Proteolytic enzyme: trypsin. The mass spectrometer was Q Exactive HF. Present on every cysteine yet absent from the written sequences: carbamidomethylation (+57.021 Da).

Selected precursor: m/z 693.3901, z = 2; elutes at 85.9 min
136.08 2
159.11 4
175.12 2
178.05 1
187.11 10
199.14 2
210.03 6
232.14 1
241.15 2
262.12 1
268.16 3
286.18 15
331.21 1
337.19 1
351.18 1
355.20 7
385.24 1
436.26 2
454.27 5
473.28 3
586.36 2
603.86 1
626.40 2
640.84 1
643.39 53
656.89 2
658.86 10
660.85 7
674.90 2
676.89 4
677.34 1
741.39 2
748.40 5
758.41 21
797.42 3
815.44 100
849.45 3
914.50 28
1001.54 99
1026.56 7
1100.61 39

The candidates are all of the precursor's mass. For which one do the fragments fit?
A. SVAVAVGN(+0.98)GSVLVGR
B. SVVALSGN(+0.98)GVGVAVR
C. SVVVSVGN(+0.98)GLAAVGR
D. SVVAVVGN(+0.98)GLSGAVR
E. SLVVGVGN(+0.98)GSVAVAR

C, that is, SVVVSVGN(+0.98)GLAAVGR.

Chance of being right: 99%
Peak annotations:
159.11 → a2
175.12 → y1
187.11 → b2
199.14 → int(VV)
232.14 → y2
268.16 → b3-H2O
286.18 → b3
331.21 → y3
385.24 → b4
454.27 → b5-H2O
473.28 → y5
586.36 → y6
643.39 → y7
741.39 → y8-NH3
758.41 → y8
815.44 → y9
914.50 → y10
1001.54 → y11
1100.61 → y12